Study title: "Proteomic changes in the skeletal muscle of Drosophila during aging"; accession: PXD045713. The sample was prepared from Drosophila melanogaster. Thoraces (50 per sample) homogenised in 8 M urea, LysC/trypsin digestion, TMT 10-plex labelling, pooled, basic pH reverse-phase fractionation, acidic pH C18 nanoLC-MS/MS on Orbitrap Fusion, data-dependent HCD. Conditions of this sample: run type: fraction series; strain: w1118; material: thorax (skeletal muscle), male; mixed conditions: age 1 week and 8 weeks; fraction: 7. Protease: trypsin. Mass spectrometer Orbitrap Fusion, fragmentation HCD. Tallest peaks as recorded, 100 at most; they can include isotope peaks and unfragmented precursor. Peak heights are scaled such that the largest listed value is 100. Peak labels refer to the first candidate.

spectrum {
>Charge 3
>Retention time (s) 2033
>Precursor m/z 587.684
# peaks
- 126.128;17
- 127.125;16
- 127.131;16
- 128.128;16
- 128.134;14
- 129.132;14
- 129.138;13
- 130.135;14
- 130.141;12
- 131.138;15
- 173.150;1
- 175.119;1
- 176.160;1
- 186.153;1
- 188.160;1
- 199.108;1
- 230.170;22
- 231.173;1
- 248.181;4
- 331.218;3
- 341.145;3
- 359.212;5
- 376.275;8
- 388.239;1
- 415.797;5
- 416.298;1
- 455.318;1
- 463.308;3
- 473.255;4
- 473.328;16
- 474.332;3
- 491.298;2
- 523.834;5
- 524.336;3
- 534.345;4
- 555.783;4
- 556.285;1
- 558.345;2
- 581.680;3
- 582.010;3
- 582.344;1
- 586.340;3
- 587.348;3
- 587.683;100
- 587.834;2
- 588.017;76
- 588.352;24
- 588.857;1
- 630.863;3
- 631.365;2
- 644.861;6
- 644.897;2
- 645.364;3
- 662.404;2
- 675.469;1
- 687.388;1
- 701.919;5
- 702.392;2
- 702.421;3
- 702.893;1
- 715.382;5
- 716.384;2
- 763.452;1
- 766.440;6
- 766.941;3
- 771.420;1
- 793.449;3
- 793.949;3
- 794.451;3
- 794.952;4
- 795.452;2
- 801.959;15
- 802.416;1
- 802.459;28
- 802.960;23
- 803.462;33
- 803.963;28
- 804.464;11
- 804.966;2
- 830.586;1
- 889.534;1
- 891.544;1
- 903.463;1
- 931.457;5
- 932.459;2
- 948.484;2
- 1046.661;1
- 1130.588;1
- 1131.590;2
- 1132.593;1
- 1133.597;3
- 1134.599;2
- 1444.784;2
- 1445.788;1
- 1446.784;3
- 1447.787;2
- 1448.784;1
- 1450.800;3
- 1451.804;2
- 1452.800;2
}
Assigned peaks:
mz,ion
376.275,y1 +K(tmt)
473.328,y2 +P
830.586,y3 +K(tmt)
415.797,y3^2
1046.661,y5 +SE
523.834,y5^2
644.897,y7^2 +LE
701.919,y8^2 +N
359.212,b1 +(tmt)-E
473.255,b2 +N
715.382,b4 +LE
802.416,b5 +S
931.457,b6 +E
644.861,b7^2 +K(tmt)
455.318,y2-18
331.218,a1
558.345,a3
687.388,a4
903.463,a6
581.680,precursor-18^3
582.010,precursor-17^3
587.683,precursor^3
230.170,tag ion
126.128,reporter ion
127.125,reporter ion
127.131,reporter ion
128.128,reporter ion
128.134,reporter ion
129.132,reporter ion
129.138,reporter ion
130.135,reporter ion
130.141,reporter ion
131.138,reporter ion
231.173,tag ion 13C
416.298,y3^2 13C
474.332,y2 13C
524.336,y5^2 13C
582.344,precursor-17^3 13C
588.017,precursor^3 13C
588.352,precursor^3 13C2
645.364,b7^2 13C
702.421,y8^2 13C
716.384,b4 13C
932.459,b6 13C
Proposed peptide: (tmt)-ENLESEK(tmt)PK(tmt)
Match confidence: high
PTMs: a TMT 6/10/11-plex tag on the N-terminus, a TMT 6/10/11-plex tag on K7 and a TMT 6/10/11-plex tag on K9
Chemical formula: C69[13C]12H136N15[15N]3O24
Explained intensity: 66%
Cleavages seen: 7 of 8
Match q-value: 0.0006
Measured neutral mass: 1760.030 Da
Residues whose order the peaks leave open: L3-E4